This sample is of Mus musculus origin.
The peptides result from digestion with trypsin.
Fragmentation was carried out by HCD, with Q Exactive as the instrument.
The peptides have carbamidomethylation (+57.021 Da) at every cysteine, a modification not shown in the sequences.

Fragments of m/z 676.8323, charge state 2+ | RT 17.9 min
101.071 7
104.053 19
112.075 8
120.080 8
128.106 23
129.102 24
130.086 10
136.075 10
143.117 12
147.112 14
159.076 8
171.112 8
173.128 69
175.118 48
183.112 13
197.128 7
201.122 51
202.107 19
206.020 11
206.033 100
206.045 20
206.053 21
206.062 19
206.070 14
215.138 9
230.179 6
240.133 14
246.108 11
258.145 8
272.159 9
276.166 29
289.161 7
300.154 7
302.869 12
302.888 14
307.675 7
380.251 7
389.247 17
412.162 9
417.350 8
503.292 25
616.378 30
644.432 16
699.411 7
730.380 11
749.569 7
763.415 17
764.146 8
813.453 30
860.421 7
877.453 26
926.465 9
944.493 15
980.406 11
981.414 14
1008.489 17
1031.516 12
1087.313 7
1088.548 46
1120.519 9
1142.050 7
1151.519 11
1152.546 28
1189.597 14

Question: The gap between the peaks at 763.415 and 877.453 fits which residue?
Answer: Delta = 114.038; match: asparagine (N) (residue mass 114.043).

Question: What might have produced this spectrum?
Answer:
1. VTGSMNM[+15.9949]LNLTR, probability 0.99

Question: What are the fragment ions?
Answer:
175.118  y1
276.166  y2
389.247  y3
503.292  y4
616.378  y5
763.415  y6
877.453  y7
1008.489  y8
1152.546  y10
201.122  b2
258.145  b3
699.411  y6-CH4SO
813.453  y7-CH4SO
860.421  y7-NH3
944.493  y8-CH4SO
1088.548  y10-CH4SO
1189.597  y11-CH4SO
183.112  b2-H2O
240.133  b3-H2O
173.128  a2
246.108  internal TGS
104.053  imm(M)

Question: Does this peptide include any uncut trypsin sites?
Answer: Zero missed sites.

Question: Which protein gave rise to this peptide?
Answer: Small ribosomal subunit protein uS5m (Mrps5, Q99N87), residues 338 to 349.

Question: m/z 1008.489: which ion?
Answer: The ion at m/z 1008.489 is y8, corresponding to the last 8 residues (MNMLNLTR), charge 1+.

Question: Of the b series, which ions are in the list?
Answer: b2 and b3.